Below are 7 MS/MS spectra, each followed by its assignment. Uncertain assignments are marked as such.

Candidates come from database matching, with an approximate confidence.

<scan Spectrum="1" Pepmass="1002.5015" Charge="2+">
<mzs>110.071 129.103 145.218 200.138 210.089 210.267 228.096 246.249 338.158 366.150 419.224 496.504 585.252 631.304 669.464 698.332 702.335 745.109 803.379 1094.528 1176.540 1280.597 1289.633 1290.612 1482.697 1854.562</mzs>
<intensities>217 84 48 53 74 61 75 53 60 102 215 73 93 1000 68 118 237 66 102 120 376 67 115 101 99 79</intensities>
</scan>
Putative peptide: GTSLENLIMEITAPDSQGK, fairly high
Monoisotopic mass: 2002.9881 Da
Species: Homo sapiens
Stretches of unproven order: G1-L7, M9-I11, P14-D15, S16-K19
Fragment annotation:
129.103  y1-H2O+
228.096  b3-H2O+
419.224  y4+
585.252  b6-NH3+
631.304  y6+
698.332  b7-NH3+
702.335  y7+
803.379  y8+
1176.540  y11+
1289.633  y12+

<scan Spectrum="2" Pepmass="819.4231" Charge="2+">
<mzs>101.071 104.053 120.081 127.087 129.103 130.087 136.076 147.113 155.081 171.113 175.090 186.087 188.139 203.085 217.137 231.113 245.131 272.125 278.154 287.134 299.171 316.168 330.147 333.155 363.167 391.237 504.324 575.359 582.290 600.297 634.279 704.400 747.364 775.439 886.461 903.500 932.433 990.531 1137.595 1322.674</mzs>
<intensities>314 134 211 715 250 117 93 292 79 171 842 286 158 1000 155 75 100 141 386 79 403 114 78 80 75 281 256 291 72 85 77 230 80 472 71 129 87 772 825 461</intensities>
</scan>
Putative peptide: AMLGQFSQAEALLMK, high
Monoisotopic mass: 1636.8317 Da
Stretches of unproven order: A1-M2, G4-Q5
Fragment annotation:
101.071  imm. Q
104.053  imm. M
120.081  imm. F
129.103  y1-H2O+
130.087  y1-NH3+
147.113  y1+
171.113  LG internal
175.090  a2+
186.087  GQ internal
203.085  b2+
217.137  ML-CO internal
245.131  ML internal
272.125  AEA internal
278.154  y2+
287.134  SQA internal
299.171  LGQ internal
316.168  b3+
333.155  GQF internal
363.167  QFS internal
391.237  y3+
504.324  y4+
575.359  y5+
704.400  y6+
775.439  y7+
886.461  y8-NH3+
903.500  y8+
990.531  y9+
1137.595  y10+
1322.674  y12+

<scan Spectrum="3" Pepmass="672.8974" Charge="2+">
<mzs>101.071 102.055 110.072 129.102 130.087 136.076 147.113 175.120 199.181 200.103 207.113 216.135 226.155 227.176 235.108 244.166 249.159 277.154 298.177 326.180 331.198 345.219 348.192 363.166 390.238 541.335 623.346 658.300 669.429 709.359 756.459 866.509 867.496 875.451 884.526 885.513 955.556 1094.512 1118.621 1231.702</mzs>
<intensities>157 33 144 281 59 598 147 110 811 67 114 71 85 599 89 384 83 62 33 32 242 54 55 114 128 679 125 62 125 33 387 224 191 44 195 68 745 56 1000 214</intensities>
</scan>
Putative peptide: ILYAQSKPISPK, high
Monoisotopic mass: 1343.7813 Da
Species: Homo sapiens
Stretches of unproven order: P8-I9
Fragment annotation:
101.071  imm. Q
129.102  y1-H2O+
130.087  y1-NH3+
136.076  imm. Y
147.113  y1+
199.181  a2+
200.103  AQ internal
207.113  YA-CO internal
216.135  SK internal
226.155  y2-H2O+
227.176  b2+
235.108  YA internal
244.166  y2+
249.159  LY-CO internal
277.154  LY internal
298.177  PIS internal
331.198  y3+
348.192  LYA internal
363.166  YAQ internal
390.238  b3+
541.335  y5+
669.429  y6+
756.459  y7+
866.509  y8-H2O+
867.496  y8-NH3+
884.526  y8+
955.556  y9+
1118.621  y10+
1231.702  y11+

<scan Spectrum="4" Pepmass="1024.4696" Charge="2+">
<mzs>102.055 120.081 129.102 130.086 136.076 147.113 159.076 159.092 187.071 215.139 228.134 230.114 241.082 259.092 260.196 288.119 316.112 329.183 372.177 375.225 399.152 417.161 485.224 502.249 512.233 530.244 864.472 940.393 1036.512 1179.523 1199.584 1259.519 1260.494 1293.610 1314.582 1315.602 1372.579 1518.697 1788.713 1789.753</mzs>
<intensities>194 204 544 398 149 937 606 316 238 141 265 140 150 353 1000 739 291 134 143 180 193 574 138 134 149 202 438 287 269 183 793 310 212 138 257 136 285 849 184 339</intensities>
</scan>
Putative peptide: TGEELGFDYGDRFWDIK, high
Monoisotopic mass: 2046.9323 Da
Species: Homo sapiens
Stretches of unproven order: T1-G2, G6-D8, G10-D11, R12-W14
Fragment annotation:
102.055  imm. E
120.081  imm. F
129.102  y1-H2O+
130.086  y1-NH3+
136.076  imm. Y
147.113  y1+
159.076  b2+
159.092  imm. W
187.071  GE internal
241.082  EE-H2O internal
259.092  EE internal
260.196  y2+
288.119  b3+
316.112  GEE internal
372.177  EEL internal
375.225  y3+
399.152  b4-H2O+
417.161  b4+
502.249  a5+
512.233  b5-H2O+
530.244  b5+
864.472  y6+
1036.512  y8+
1199.584  y9+
1518.697  y12+

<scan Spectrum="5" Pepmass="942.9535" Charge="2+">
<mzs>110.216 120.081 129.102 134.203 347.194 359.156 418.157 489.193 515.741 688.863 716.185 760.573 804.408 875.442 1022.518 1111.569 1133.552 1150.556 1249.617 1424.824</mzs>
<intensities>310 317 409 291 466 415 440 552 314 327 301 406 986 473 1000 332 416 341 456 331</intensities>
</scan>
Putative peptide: KFQLC(cam)ADLC(cam)TQMLEK, low
Fragment annotation:
120.081  imm. F
129.102  y1-H2O+
1022.518  y8+

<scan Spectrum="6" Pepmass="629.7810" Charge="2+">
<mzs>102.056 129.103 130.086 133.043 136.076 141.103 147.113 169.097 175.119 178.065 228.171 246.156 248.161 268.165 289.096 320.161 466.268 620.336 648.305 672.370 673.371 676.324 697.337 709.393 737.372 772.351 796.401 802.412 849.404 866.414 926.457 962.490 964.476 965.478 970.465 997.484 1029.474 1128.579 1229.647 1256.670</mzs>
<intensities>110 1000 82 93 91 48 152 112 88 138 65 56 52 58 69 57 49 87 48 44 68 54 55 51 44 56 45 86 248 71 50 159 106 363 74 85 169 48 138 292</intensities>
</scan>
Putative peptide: C(cam)QTC(cam)TAAFATK, fairly high
Monoisotopic mass: 1257.5482 Da
Species: Homo sapiens
Stretches of unproven order: C1-Q2, T3-C4, T5-A7, F8-A9
Fragment annotation:
129.103  y1-H2O+
130.086  y1-NH3+
133.043  a1+
147.113  y1+
248.161  y2+
289.096  b2+
466.268  y4+
709.393  y7+
970.465  y9+

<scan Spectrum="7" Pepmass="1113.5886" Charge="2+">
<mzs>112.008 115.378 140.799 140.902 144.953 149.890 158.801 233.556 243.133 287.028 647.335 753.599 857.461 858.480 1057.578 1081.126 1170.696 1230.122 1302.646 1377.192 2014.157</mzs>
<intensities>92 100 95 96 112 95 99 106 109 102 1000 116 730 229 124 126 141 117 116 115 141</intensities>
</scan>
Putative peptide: DLENEGLVWISLPLPSTSQK, low
Fragment annotation:
243.133  LE internal
647.335  y6+
857.461  y8+
1057.578  y10+
1170.696  y11+

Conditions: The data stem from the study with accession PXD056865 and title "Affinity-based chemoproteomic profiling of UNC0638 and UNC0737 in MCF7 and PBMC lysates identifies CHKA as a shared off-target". Source organism: Homo sapiens. The protein sample was treated with trypsin for digestion. Instrument: Q Exactive. Processing: isotope clusters collapsed and converted to charge 1; other peaks left as measured.